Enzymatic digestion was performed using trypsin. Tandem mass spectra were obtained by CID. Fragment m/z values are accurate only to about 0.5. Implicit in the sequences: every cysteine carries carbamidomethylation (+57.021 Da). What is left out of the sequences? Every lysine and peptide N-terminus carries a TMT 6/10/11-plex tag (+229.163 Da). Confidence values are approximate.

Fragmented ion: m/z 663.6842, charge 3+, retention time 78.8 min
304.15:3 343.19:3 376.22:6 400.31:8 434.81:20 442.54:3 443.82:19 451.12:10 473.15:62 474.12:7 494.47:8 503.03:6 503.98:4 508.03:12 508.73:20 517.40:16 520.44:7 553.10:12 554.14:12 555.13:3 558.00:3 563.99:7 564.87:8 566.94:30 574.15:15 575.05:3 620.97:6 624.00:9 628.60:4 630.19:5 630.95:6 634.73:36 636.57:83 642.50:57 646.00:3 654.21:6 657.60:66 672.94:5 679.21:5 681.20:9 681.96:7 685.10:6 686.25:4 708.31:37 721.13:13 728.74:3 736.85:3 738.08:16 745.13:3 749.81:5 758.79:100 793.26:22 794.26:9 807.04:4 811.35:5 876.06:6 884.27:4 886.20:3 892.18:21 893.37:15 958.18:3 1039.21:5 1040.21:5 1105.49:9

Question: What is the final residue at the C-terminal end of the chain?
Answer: It is lysine (K).

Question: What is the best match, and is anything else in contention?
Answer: DNVVDEGFYFTPK
Estimated probability: 0.99
Competing matches: none

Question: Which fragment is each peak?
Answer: 758.79 is b(11)(2+); 657.60 is p-18(3+); 473.15 is y(2); 708.31 is b(10)(2+); 634.73 is b(9)(2+); 574.15 is y(3); 721.13 is y(4); 553.10 is b(8)(2+); 451.12 is b(6)(2+); 1105.49 is b(8); 474.12 is y(2) M+1; 376.22 is y(1); 958.18 is b(7); 575.05 is y(3) M+1